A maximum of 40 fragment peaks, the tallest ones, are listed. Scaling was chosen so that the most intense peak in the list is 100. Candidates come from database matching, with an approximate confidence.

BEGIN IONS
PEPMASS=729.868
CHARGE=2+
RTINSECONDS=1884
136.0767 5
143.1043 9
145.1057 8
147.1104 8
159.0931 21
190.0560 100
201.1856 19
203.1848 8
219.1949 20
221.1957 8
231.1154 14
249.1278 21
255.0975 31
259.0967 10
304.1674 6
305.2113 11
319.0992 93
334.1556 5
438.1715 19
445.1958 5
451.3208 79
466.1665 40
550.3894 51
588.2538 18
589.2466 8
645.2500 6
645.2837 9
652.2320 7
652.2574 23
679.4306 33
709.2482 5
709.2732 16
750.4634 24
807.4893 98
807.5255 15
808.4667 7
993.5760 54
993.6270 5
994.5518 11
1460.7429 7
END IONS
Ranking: {"[Acetyl]-M[Oxidation]EFWGAEVK[iTRAQ8plex]": "secure, 99%"}
Chemical formula: C60[13C]7H99N14[15N]O19S; Calculated monoisotopic mass: 1457.7168 Da; Intensity explained: 72%; Observed mass: 1457.721 Da; Order not fixed by the main ion series: none
Annotation:
159.0931: W immonium
190.0560: b1
255.0975: b2-CH4SO
319.0992: b2
334.1556: int FW
438.1715: a3
451.3208: y1
466.1665: b3
550.3894: y2
652.2320: b4
679.4306: y3
709.2732: b5
750.4634: y4
807.4893: y5
993.5760: y6

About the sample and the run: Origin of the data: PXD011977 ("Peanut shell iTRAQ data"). The specimen is from Arachis hypogaea. Conditions of this sample: run type: fraction series; material: shell; extract: high-pH reversed-phase peptide fraction; itraq channels: mixed treatment conditions. The peptides come from proteins digested with trypsin. Acquisition was done on TripleTOF 5600.